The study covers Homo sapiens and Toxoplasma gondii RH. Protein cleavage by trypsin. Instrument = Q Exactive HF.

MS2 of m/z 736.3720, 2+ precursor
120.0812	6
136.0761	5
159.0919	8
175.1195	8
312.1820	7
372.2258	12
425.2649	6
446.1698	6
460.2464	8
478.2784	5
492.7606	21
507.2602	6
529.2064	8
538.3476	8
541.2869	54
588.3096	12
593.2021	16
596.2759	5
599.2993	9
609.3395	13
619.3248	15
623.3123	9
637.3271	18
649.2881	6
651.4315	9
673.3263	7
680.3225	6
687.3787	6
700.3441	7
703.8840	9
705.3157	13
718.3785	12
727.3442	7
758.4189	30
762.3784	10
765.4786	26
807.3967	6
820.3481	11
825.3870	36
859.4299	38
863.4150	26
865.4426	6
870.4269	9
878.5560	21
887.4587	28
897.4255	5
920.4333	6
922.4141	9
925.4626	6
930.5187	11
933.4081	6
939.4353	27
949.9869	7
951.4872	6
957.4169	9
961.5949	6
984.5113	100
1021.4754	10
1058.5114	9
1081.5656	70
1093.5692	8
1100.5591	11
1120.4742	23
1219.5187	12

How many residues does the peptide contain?
A total of 13 residues.

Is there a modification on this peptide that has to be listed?
No modifications to list.

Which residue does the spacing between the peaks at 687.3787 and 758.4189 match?
The spacing comes out at 71.0402. That corresponds to alanine (A), residue mass 71.0371.

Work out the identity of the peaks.
175.1195 [y1], 588.3096 [y5], 687.3787 [y6], 758.4189 [y7], 887.4587 [y8], 984.5113 [y9], 492.7606 [y9²⁺], 1081.5656 [y10], 541.2869 [y10²⁺], 870.4269 [y8-NH3], 120.0812 [F immonium], 159.0919 [W immonium]

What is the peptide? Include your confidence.
FGWPPEAVADNIR [0.99]